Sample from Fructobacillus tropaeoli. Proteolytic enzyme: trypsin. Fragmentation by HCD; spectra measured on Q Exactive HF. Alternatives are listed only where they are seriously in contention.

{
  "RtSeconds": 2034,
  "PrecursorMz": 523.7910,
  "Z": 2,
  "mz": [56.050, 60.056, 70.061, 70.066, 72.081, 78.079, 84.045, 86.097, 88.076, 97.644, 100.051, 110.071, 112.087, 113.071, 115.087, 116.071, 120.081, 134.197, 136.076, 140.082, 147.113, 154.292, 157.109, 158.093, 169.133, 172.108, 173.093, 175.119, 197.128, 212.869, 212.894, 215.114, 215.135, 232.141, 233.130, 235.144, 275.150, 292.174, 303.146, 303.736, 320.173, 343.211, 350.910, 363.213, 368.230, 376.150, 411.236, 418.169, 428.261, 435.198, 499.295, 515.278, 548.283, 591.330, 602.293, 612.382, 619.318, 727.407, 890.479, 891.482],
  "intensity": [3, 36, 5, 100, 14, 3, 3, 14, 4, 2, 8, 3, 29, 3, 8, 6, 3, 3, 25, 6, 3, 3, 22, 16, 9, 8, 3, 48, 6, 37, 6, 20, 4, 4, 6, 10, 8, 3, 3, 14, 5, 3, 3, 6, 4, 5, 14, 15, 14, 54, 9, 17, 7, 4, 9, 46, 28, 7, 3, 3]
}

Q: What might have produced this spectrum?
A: RYDLAPVGR
Confidence: secure, 99%
Lower-ranked matches: none

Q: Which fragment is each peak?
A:
imm. P 70.066
b3+ 435.198
y1+ 175.119
y6+ 612.382
imm. R-NH3 112.087
b5+ 619.318
imm. Y 136.076
y1-H2O+ 157.109
y2-NH3+ 215.114
parent-NH3++ 515.278
y1-NH3+ 158.093
b3-NH3+ 418.169
imm. L/I 86.097
y4+ 428.261
imm. V 72.081
y4-NH3+ 411.236
y5+ 499.295
b5-NH3+ 602.293
internal PV-CO 169.133
y7+ 727.407
b4+ 548.283
internal PV 197.128
b2+ 320.173
y2+ 232.141
y8+ 13C 891.482
y8+ 890.479
b2-NH3+ 303.146
a2+ 292.174

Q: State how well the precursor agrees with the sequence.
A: Error +0.5 ppm vs. calculated m/z 523.7907.